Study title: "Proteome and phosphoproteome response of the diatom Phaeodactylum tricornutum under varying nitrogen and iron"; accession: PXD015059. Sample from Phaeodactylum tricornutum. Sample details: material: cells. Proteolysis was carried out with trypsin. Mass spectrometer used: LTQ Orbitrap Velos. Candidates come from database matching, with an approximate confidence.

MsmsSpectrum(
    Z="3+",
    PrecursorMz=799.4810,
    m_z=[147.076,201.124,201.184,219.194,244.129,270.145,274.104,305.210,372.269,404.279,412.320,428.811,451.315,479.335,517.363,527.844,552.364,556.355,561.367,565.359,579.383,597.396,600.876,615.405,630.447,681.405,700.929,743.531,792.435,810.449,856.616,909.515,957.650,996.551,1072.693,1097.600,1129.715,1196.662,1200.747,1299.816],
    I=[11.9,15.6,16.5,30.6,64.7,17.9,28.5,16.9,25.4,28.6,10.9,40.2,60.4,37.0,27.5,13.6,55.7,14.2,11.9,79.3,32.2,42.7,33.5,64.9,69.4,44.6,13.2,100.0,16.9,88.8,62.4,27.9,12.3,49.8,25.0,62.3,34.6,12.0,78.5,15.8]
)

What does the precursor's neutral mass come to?
2395.421 Da = 3 × (m/z − 1.00728).

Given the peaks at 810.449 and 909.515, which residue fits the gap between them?
The spacing comes out at 99.066. That corresponds to valine (V), residue mass 99.068.

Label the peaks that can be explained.
* 451.315 = y1 +K[iTRAQ8plex]
* 552.364 = y2 +T
* 681.405 = y3 +E
* 810.449 = y4 +E
* 909.515 = y5 +V
* 996.551 = y6 +S
* 1097.600 = y7 +T
* 1196.662 = y8 +V
* 404.279 = b1 +[iTRAQ8plex]-V
* 517.363 = b2 +L
* 630.447 = b3 +L
* 743.531 = b4 +I
* 856.616 = b5 +L
* 1072.693 = b7 +TD
* 1129.715 = b8 +G
* 1200.747 = b9 +A
* 1299.816 = b10 +V
* 792.435 = y4-H2O
* 201.124 = VT internal
* 274.104 = TDG internal
* 305.210 = tag ion

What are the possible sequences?
1. [iTRAQ8plex]-VLLILTDGAVTSVEETK[iTRAQ8plex] [0.90]